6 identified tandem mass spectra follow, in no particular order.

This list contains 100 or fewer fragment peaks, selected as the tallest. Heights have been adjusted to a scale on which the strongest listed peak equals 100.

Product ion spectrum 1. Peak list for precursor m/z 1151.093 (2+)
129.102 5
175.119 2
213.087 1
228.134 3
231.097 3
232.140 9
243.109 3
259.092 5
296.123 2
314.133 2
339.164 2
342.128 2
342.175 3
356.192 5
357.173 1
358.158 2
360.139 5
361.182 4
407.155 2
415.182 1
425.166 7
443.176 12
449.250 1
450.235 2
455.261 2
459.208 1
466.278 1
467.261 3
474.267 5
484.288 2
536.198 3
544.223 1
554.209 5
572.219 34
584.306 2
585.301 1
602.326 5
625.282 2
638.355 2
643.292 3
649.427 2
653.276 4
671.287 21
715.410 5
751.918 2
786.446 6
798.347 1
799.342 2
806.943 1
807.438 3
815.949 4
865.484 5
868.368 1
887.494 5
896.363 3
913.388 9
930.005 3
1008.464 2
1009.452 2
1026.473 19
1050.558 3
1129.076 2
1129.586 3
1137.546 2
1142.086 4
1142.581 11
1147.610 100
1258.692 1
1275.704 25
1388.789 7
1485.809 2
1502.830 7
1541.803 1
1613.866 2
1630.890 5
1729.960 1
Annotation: 175.12: y1 +R, 232.14: y2 +G, 361.18: y3 +E, 474.27: y4 +L, 602.33: y5 +Q, 715.41: y6 +L, 786.45: y7 +A, 887.49: y8 +T, 1050.56: y9 +Y, 1147.61: y10 +P, 1275.70: y11 +K, 638.36: y11 2+, 1388.79: y12 +L, 1502.83: y13 +N, 751.92: y13 2+, 1630.89: y14 +Q, 815.95: y14 2+, 1729.96: y15 +V, 865.48: y15 2+, 930.01: y16 2+ +E, 213.09: b2 +(-17.03)-QT, 314.13: b3 +T, 443.18: b4 +E, 572.22: b5 +E, 671.29: b6 +V, 799.34: b7 +Q, 913.39: b8 +N, 1026.47: b9 +L, 585.30: y5-NH3, 1485.81: y13-NH3, 1613.87: y14-NH3, 806.94: y14-H2O 2+, 807.44: y14-NH3 2+, 296.12: b3-H2O, 425.17: b4-H2O, 554.21: b5-H2O, 653.28: b6-H2O, 896.36: b8-NH3, 1008.46: b9-H2O, 1009.45: b9-NH3, 1137.55: b10-NH3, 415.18: a4, 544.22: a5, 643.29: a6, 1142.09: prec-H2O 2+, 1142.58: prec-NH3 2+, 228.13: int. VQ, 231.10: int. TE, 243.11: int. QN, 259.09: int. EE, 339.16: int. EVQ-H2O, 342.13: int. TEE-H2O, 342.18: int. VQN, 356.19: int. QNL, 357.17: int. EVQ, 358.16: int. EEV, 360.14: int. TEE, 455.26: int. VQNL, 459.21: int. TEEV, 484.29: int. QNLK
Candidate peptides:
#1 (-17.03)-QTTEEVQNLKPYTALQLEGR (prob. 0.99)

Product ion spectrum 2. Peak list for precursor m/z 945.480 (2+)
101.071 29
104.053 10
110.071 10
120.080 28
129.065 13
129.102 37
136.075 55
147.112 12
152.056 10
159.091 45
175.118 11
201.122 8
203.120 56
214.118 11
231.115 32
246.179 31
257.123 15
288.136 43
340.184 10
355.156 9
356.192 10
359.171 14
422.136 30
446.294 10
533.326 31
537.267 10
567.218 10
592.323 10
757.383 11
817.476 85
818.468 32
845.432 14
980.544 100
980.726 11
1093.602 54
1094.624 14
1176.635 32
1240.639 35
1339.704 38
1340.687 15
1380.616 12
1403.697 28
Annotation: 147.11: y1 +K, 246.18: y2 +V, 446.29: y4 +SI, 533.33: y5 +S, 817.48: y8 +GNL, 231.12: b2 +MV, 288.14: b3 +G, 359.17: b4 +A, 129.10: y1-H2O, 757.38: y13-H2O 2+, 203.12: a2, 129.07: int. GA, 201.12: int. LS, 257.12: int. GAQ, 356.19: int. VGAQ, 101.07: imm(Q), 104.05: imm(M), 136.08: imm(Y)
Candidate peptides:
#1 MVGAQYM(+15.99)LYGNLSSIVK (prob. 0.99)

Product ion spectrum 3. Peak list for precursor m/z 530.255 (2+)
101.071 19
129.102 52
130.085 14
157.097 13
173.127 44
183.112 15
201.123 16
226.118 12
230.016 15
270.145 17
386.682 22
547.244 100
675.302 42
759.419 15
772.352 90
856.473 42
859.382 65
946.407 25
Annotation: 547.24: y5, 675.30: y6 +Q, 772.35: y7 +P, 386.68: y7 2+, 859.38: y8 +S, 946.41: y9 +S, 201.12: b2 +LS, 183.11: b2-H2O, 270.15: b3-H2O, 173.13: a2, 226.12: int. PQ, 101.07: imm(Q)
Candidate peptides:
#1 LSSPQGEGER (prob. 0.99)

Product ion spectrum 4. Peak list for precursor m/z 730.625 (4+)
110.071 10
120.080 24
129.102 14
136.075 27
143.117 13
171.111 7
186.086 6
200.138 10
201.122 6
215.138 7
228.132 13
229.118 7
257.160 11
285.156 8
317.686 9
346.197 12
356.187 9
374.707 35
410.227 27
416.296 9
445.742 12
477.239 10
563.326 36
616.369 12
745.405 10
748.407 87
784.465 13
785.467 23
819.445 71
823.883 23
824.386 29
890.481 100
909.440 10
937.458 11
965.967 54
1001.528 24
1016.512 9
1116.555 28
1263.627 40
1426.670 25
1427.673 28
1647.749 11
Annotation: 416.30: y3 +LRK, 616.37: y5 +AE, 1001.53: y8 +QQE, 1116.56: y9 +D, 1263.63: y10 +F, 1426.67: y11 +Y, 823.88: y13 2+ +GY, 937.46: y16 2+ +GGI, 965.97: y17 2+ +G, 563.33: b6, 317.69: b7 2+ +A, 346.20: b8 2+ +G, 748.41: b9 +G, 374.71: b9 2+, 819.45: b10 +A, 410.23: b10 2+, 890.48: b11 +A, 445.74: b11 2+, 129.10: y1-H2O, 200.14: y3-NH3 2+, 143.12: int. IG-CO, 171.11: int. IG, 186.09: int. AGG, 228.13: int. AVG, 285.16: int. AVGG, 110.07: imm(H), 120.08: imm(F), 136.08: imm(Y), 824.39: y13 2+ isotope, 1427.67: y11 isotope
Candidate peptides:
#1 HALIGAAGGAAVGGGIGYYFDQQEAELRK (prob. 0.99)

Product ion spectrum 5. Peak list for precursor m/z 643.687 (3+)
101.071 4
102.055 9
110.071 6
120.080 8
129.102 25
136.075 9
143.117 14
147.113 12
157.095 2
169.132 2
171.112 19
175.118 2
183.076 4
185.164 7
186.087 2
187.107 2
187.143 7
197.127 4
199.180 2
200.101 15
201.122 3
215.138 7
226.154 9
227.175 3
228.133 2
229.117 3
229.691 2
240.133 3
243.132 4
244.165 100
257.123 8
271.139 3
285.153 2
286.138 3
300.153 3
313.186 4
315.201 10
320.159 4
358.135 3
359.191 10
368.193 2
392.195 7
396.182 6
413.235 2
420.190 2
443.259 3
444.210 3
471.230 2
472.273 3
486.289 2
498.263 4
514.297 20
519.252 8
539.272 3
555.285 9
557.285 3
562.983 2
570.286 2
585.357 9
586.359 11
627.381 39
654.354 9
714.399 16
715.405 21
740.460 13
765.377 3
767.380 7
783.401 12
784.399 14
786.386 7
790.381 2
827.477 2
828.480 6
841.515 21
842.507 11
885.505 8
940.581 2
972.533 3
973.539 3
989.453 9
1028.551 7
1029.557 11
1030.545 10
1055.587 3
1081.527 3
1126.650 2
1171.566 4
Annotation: 147.11: y1 +K, 244.17: y2 +P, 315.20: y3 +A, 443.26: y4 +Q, 514.30: y5 +A, 627.38: y6 +I, 740.46: y7 +I, 841.52: y8 +T, 940.58: y9 +V, 1126.65: y11 +AD, 200.10: b2 +AQ, 257.12: b3 +G, 420.19: b4 +Y, 519.25: b5 +V, 989.45: b10, 129.10: y1-H2O, 226.15: y2-H2O, 183.08: b2-NH3, 786.39: b8-NH3, 1171.57: b12-H2O, 143.12: int. LG-CO, 171.11: int. LG, 186.09: int. QG, 187.14: int. TI-CO, 197.13: int. TI-H2O, 199.18: int. II-CO, 201.12: int. VT, 215.14: int. TI, 227.18: int. II, 271.14: int. AQA, 285.15: int. LGN, 286.14: int. ADV, 313.19: int. IAQ, 320.16: int. GYV, 358.14: int. GNAD, 368.19: int. AQAP, 101.07: imm(Q), 136.08: imm(Y)
Candidate peptides:
#1 AQGYVLGNADVTIIAQAPK (prob. 0.99)

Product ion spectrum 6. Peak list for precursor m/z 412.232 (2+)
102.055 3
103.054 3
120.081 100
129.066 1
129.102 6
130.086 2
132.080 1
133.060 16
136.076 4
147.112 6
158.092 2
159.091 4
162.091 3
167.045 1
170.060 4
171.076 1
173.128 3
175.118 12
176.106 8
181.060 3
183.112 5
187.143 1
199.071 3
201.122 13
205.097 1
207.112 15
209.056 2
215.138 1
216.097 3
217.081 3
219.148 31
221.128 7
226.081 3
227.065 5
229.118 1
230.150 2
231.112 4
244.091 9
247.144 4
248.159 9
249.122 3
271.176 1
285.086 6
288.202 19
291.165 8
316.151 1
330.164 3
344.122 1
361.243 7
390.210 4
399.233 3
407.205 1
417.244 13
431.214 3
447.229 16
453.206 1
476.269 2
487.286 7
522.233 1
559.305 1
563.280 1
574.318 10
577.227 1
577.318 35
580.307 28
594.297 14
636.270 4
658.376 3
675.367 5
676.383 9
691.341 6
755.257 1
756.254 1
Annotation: 147.11: y1 +K, 248.16: y2 +T, 361.24: y3 +L, 476.27: y4 +D, 577.32: y5 +T, 676.38: y6 +V, 247.14: b2 +FV, 129.10: y1-H2O, 130.09: y1-NH3, 230.15: y2-H2O, 559.31: y5-H2O, 658.38: y6-H2O, 219.15: a2, 173.13: int. VT-CO, 183.11: int. VT-H2O, 187.14: int. LT-CO, 199.07: int. TD-H2O, 201.12: int. VT, 215.14: int. LT, 217.08: int. TD, 229.12: int. DL, 316.15: int. VTD, 330.16: int. TDL, 431.21: int. TDLT, 120.08: imm(F)
Candidate peptides:
#1 FVTDLTK (prob. 0.99)

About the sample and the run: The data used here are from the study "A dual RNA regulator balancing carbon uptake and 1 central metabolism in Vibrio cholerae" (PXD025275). organism=Vibrio cholerae O1 biovar El Tor str. N16961. Sample conditions: material: cell lysate immunoprecipitate; genotype: wild type with empty vector control; treatment: anti-FLAG pull-down; medium: LB; time: mid-log phase. Cleavage enzyme: trypsin. How were the spectra acquired? On Q Exactive Plus, using HCD.